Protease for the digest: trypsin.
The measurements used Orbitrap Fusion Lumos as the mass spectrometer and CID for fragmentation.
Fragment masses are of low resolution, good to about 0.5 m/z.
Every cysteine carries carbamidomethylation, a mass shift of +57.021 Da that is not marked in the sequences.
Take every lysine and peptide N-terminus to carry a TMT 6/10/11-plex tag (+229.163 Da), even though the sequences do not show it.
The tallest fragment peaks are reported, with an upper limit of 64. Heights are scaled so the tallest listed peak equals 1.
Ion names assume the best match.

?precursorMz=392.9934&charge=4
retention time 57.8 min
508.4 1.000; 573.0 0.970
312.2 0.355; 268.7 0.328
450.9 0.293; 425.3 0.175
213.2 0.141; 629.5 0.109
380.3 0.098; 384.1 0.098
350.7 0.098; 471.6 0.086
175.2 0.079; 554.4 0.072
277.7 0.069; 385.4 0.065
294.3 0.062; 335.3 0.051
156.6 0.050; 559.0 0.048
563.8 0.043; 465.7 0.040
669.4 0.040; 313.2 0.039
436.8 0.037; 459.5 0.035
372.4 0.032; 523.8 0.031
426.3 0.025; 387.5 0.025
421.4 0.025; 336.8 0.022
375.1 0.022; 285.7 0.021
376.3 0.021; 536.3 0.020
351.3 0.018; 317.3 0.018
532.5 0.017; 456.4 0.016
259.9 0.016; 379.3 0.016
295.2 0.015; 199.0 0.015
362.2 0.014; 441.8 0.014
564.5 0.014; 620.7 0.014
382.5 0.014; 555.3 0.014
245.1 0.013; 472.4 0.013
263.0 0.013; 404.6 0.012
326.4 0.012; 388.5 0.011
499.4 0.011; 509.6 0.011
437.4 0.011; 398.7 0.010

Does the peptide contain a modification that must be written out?
No, there is none to report.

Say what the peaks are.
175.2: y_1 +R
312.2: y_2 +H
425.3: y_3 +L
213.2: y_3^2
554.4: y_4 +E
277.7: y_4^2
669.4: y_5 +D
335.3: y_5^2
350.7: b_2^2 +KL
450.9: b_4^2 +SL
508.4: b_5^2 +D
573.0: b_6^2 +E
629.5: b_7^2 +L
268.7: y_4-H2O^2
555.3: y_4 iso1

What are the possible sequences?
1. KLSLDELHR (confident)

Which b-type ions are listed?
b2, b4, b5, b6 and b7.

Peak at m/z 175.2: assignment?
The signal at m/z 175.2 corresponds to y_1, namely the last residue (R), charge 1+.

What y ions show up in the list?
y1, y2, y3, y4 and y5.